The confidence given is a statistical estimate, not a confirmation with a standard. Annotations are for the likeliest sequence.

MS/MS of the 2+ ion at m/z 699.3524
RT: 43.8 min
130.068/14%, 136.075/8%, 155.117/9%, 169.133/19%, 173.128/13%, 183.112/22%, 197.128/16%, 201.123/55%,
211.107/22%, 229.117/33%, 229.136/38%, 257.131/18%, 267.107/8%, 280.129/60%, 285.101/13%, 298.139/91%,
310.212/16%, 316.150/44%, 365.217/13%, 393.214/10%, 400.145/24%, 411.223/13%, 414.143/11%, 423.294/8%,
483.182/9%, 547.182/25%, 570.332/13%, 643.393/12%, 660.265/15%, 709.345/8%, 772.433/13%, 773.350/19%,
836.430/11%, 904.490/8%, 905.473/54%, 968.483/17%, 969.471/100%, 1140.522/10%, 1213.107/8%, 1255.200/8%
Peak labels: y3 +HEN[+0.9840] at 400.145 | y4 +M[+15.9949] at 547.182 | y5 +I at 660.265 | y6 +L at 773.350 | y8 +PV at 969.471 | b2 +EV at 229.117 | b3 +S at 316.150 | y4-CH4SO at 483.182 | y6-CH4SO at 709.345 | y8-CH4SO at 905.473 | b2-H2O at 211.107 | b3-H2O at 298.139 | b4-H2O at 411.223 | a2 at 201.123 | int PV-CO at 169.133 | int PV at 197.128 | int HE at 267.107 | int M[+15.9949]H at 285.101 | int IPV at 310.212 | int M[+15.9949]HE at 414.143 | int IPVL at 423.294 | int PVLIM[+15.9949] at 570.332
Top candidate: EVSIPVLIM[+15.9949]HEN[+0.9840]
Reliability: high
Mods: oxidation on M9 and deamidation on N12
Elemental formula: C61H100N14O21S
Monoisotopic mass: 1396.6908 Da
Precursor error: -0.4 ppm
Share of listed intensity explained: 68%
Bonds covered: 7 of 11
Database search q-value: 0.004
Protein: UspA domain protein (Fjoh_2708, A5FGE1)
Location: 266-277
Neutral mass: 1396.690 Da
Stretches of unproven order: E1-V2, P5-V6, H10-N12

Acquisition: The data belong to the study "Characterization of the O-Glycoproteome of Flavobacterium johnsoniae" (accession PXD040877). Source species: Flavobacterium johnsoniae UW101. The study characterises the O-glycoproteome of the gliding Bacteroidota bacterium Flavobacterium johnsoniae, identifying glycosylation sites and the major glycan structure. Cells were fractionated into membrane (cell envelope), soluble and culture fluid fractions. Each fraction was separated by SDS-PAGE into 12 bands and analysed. Recorded for this sample: strain: UW101; extract: SDS-PAGE gel bands, trypsin digest. Protease used: trypsin. Acquisition was done on Orbitrap Fusion Lumos.